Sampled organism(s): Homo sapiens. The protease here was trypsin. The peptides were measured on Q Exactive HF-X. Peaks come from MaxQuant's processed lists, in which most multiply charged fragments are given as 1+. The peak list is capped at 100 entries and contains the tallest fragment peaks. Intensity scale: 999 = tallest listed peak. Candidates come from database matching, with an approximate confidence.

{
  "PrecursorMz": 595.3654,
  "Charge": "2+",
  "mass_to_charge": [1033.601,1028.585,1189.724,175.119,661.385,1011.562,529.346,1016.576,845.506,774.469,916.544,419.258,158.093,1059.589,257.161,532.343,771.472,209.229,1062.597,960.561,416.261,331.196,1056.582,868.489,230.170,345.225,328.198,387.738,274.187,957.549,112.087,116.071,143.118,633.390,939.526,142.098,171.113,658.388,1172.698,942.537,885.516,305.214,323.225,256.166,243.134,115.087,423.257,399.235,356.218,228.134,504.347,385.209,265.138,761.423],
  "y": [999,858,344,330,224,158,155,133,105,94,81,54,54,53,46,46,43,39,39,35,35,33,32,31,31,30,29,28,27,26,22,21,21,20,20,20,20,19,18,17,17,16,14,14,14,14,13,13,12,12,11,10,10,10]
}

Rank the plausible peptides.
[+304.2071]-NLELAAVR
Reliability: very strong, 99%

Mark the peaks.
y1 +R (175.119), y2 +V (274.187), y3 +A (345.225), y4 +A (416.261), y5 +L (529.346), y6 +E (658.388), y7 +L (771.472), b1 +[+304.2071]-N (419.258), b2 +L (532.343), b3 +E (661.385), b4 +L (774.469), b5 +A (845.506), b6 +A (916.544), y1-NH3 (158.093), y2-NH3 (257.161), y3-NH3 (328.198), y4-NH3 (399.235), a2 (504.347), a3 (633.390), precursor (1189.724), int LAA (256.166), int LEL (356.218), int ELAA (385.209), imm R-NH3 (112.087), cleaved tag (305.214)

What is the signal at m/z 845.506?
Ion b5 is the peak at m/z 845.506: the first 5 residues (NLELA), charge 1+.

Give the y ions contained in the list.
y1, y2, y3, y4, y5, y6 and y7.

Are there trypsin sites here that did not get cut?
It has none.

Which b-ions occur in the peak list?
b1, b2, b3, b4, b5 and b6.